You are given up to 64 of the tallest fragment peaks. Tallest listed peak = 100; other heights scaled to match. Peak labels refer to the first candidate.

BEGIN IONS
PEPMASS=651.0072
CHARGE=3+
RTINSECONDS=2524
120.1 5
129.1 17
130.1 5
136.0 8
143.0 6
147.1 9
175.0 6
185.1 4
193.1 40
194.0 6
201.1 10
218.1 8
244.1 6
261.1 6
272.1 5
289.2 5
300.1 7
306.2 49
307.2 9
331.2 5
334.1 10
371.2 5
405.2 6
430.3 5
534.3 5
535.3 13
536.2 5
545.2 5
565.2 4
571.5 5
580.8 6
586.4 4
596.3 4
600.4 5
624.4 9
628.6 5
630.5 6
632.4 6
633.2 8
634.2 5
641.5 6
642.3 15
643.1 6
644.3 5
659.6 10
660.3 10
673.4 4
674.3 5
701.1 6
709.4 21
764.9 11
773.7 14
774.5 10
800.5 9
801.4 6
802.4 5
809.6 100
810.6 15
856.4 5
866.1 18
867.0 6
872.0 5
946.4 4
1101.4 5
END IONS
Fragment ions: y(15)^2 at 809.6 | a(2) at 306.2 | a(1) at 193.1 | y(13)^2 at 709.4 | y(16)^2 at 866.1 | y(1)-H2O at 129.1 | y(14)^2 at 773.7 | y(14)-H2O^2 at 764.9 | y(2)-NH3 at 201.1 | y(12)^2 at 660.3 | b(2) at 334.1 | y(15)-H2O^2 at 800.5 | y(11)^2 at 624.4 | y(1) at 147.1 | imm(Y) at 136.0 | y(2) at 218.1 | b(5) at 633.2 | b(3) at 405.2 | y(10)^2 at 580.8 | y(4) at 430.3 | b(4) at 534.3 | y(5) at 545.2 | y(3) at 331.2 | y(6) at 673.4
Ranked matches:
1. (cam)-YLAEVASDDEKKDVIAK (confidence 0.85)
Molecular formula: C85H139N21O31
Precursor error: +2.7 ppm
Bond coverage: 13 of 16
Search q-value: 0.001
Source protein: 14-3-3 domain-containing protein (A0A913XGI1)
Protein positions: 132-148
Organism: Exaiptasia diaphana

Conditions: The sample is from Exaiptasia diaphana. Host fraction separated from symbionts by centrifugation, freeze-dried; proteins from metabolite-extraction pellet by filter-aided prep (SDC, reduction, alkylation, trypsin), C18 desalting; nanoLC C18 gradient, Orbitrap Fusion Lumos DDA top-20 HCD, ion-trap MS2. Proteolysis was carried out with trypsin. Peptides were fragmented with HCD and the spectra were recorded on Orbitrap Fusion Lumos. MS2 resolution: low (0.5 m/z tolerance).